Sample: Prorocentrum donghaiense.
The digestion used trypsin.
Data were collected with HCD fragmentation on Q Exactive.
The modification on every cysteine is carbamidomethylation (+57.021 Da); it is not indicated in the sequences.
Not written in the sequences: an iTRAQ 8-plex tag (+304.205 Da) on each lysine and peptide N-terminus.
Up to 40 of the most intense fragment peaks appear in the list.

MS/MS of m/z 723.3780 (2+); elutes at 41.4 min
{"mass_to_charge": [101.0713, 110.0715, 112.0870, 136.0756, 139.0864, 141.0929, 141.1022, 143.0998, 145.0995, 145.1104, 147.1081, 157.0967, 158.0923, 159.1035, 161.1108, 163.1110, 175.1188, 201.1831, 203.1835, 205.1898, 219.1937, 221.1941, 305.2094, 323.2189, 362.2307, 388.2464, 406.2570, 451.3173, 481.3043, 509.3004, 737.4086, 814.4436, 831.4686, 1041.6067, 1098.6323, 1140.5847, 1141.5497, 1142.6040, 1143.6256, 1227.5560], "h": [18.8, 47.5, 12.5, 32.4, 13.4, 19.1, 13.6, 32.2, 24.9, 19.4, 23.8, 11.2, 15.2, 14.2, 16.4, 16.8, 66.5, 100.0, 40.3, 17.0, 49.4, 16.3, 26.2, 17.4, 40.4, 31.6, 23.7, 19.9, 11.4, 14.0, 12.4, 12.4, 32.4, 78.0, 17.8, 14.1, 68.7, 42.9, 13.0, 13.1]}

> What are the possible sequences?
GFVEFQQMR
Posterior probability: 99%

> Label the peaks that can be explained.
175.1188 y_1, 362.2307 b_1, 305.2094 whole tag, 101.0713 immonium Q, 158.0923 y_1-NH3, 1140.5847 b_7, 509.3004 b_2, 112.0870 immonium R-NH3, 737.4086 b_4, 481.3043 a_2